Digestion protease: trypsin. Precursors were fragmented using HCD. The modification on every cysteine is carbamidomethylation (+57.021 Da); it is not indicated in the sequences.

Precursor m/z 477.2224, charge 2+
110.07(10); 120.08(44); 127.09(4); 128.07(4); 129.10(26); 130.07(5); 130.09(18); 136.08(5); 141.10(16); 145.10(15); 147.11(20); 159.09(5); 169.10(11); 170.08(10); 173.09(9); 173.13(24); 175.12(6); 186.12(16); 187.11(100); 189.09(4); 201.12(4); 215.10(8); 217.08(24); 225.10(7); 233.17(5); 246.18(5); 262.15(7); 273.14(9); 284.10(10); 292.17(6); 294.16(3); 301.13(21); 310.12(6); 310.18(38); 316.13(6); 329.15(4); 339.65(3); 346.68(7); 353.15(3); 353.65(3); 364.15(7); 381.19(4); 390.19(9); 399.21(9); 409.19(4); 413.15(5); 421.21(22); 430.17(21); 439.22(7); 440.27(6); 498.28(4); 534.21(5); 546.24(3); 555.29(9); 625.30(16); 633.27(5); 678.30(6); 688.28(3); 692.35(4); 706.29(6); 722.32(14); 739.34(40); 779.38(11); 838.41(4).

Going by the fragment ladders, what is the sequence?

For the precursor at m/z 477.2224 in charge state 2+, the neutral mass is 952.430 Da.

The y ladder begins at 19.018 (water plus a proton) and is read from the C-terminus:
y1 147.11: +128.09 = K
y2 310.18: +163.07 = Y
y3 439.22: +129.04 = E
y4 625.30: +186.08 = W
y5 739.34: +114.04 = N
y6 838.41: +99.07 = V
The whole peptide (MH+) lies 115.03 above the last y ion, matching maybe D

Reading from the N-terminal end, the b series starts at a proton (1.007):
b2 215.10: +214.09 = a gap consistent with D + V
b3 329.15: +114.05 = N

Together the steps give [gap 115.03]VNWEYK, with each open stretch written as its mass.

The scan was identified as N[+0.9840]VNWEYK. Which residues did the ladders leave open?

The gap of 115.03 is N[+0.9840], calculated 115.027.
Peptide mass: 952.429 Da (calculated).

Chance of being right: 99%
Ions assigned: y1 = 147.11, y2 = 310.18, y3 = 439.22, y4 = 625.30, y5 = 739.34, y6 = 838.41, b2 = 215.10, b3 = 329.15, y1-18 = 129.10, y1-17 = 130.09, y2-18 = 292.17, y3-18 = 421.21, y5-17 = 722.32, a2 = 187.11, int(NWE) = 430.17, imm. Y = 136.08, imm. W = 159.09